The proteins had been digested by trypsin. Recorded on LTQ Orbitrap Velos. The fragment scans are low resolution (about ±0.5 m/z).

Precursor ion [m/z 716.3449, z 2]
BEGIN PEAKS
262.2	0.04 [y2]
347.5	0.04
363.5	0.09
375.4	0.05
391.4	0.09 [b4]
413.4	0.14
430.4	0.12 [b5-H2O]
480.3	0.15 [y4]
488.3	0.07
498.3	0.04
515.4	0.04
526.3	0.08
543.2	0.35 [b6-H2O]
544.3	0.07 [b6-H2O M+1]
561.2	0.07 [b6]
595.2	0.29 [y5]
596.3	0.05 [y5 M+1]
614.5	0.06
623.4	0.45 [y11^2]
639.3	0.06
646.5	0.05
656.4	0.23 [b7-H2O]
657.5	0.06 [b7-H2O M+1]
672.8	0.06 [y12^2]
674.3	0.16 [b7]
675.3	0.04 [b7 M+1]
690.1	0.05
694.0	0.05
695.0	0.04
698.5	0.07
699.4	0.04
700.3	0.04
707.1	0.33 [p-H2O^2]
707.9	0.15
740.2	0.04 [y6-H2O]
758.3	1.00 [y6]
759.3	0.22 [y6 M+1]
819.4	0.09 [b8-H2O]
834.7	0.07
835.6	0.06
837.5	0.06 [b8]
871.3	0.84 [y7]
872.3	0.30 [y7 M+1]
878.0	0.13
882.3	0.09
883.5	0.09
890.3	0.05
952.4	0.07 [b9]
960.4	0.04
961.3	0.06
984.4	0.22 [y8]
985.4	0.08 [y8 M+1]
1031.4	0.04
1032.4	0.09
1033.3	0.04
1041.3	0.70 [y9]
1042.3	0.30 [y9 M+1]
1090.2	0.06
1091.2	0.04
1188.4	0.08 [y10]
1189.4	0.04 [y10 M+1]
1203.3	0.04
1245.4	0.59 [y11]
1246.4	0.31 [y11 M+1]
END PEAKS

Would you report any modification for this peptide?
No modifications to list.

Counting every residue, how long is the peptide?
Its length is 13 residues.

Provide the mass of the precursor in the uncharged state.
Neutral mass: 1430.675 Da; formula: (m/z − 1.00728) × 2.

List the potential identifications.
SVGFGLIYDSMDK
Match probability: 99%

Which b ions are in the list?
b4, b6, b7, b8 and b9.

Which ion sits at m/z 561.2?
Assignment for m/z 561.2: b6, i.e. the first 6 residues (SVGFGL), charge 1+.

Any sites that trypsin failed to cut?
None were missed.